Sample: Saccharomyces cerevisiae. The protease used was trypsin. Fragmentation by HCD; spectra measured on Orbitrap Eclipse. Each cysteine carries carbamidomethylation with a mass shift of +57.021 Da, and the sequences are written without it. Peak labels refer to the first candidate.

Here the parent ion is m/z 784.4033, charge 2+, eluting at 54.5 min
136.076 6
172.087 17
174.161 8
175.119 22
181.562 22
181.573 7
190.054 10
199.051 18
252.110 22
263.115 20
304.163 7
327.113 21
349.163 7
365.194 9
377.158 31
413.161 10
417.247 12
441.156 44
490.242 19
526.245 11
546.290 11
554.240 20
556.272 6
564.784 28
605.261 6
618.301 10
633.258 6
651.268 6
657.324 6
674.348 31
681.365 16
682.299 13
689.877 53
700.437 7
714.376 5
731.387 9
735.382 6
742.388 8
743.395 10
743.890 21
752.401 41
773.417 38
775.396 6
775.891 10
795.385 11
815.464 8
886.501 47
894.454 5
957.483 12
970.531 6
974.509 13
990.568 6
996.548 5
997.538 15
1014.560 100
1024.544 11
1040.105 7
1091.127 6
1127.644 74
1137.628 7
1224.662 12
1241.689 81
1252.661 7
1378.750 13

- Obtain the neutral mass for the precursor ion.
  1566.792 Da, i.e. (m/z − 1.00728) × 2.

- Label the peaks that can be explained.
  {"175.119": "y1", "190.054": "b1", "252.110": "int. HN", "263.115": "b2-CH4SO", "304.163": "y2", "327.113": "b2", "365.194": "int. HNI", "377.158": "b3-CH4SO", "413.161": "a3", "417.247": "y3", "441.156": "b3", "490.242": "b4-CH4SO", "526.245": "a4", "546.290": "y4", "554.240": "b4", "618.301": "b5-CH4SO", "657.324": "y5-NH3", "674.348": "y5", "681.365": "y11-NH3^2", "682.299": "b5", "689.877": "y11^2", "731.387": "b6-CH4SO", "752.401": "p-CH4SO^2", "773.417": "y6", "775.396": "p-H2O^2", "775.891": "p-NH3^2", "795.385": "b6", "886.501": "y7", "894.454": "b7", "996.548": "y8-H2O", "997.538": "y8-NH3", "1014.560": "y8", "1127.644": "y9", "1224.662": "y10-NH3", "1241.689": "y10", "1378.750": "y11"}

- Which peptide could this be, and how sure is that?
  [Acetyl]-M[Oxidation]HNIQLVQEIER (very strong, 99%)

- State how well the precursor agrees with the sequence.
  theoretical_mz=784.3985; error=+6.1 ppm.